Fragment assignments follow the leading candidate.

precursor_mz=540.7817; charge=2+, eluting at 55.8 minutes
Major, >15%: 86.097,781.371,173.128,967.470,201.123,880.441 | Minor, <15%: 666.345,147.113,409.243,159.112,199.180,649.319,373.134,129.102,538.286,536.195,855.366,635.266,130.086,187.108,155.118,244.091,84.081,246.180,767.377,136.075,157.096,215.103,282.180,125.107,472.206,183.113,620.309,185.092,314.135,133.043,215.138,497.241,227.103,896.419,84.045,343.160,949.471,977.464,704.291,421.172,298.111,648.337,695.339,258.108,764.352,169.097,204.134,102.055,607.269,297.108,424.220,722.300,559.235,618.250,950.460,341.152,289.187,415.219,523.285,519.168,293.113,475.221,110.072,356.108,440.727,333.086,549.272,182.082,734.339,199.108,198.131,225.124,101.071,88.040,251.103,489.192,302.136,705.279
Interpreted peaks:
86.097  Imm-L/I
781.371  y6
173.128  a2
967.470  y8
201.123  b2
880.441  y7
666.345  y5
147.113  y1
409.243  y3
159.112  internal-SV-28
649.319  y5-17
373.134  internal-DQE
129.102  y1-18
538.286  y4
536.195  internal-DQEY
130.086  y1-17
187.108  internal-SV
244.091  internal-DQ
84.081  Imm-K-17
246.180  y2
136.075  Imm-Y
215.103  internal-VD
282.180  b3-18
472.206  internal-VDQE
183.113  b2-18
84.045  Imm-E-18
343.160  internal-VDQ
421.172  internal-QEY
648.337  y5-18
258.108  internal-QE
764.352  y6-17
169.097  internal-SV-18
102.055  Imm-E
415.219  b4
293.113  internal-EY
440.727  y7(2+)
101.071  Imm-Q
88.040  Imm-D
302.136  internal-SVD
Peptide: LSVDQEYVK, confident
Modified residues: none; Formula: C48H77N11O17; Theoretical neutral mass: 1079.5499 Da; Precursor mass error: -1.0 ppm; Intensity explained: 79%; Cleavages seen: 8 of 8; Protein: FeS assembly protein SufD (BATR1942_14265, A0ABM5M137); Neutral mass: 1079.549 Da; Order taken from the database: none

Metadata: Sampled organism(s): Bacillus atrophaeus ATCC 9372. Protein digestion was performed with trypsin. Instrument | Q Exactive HF.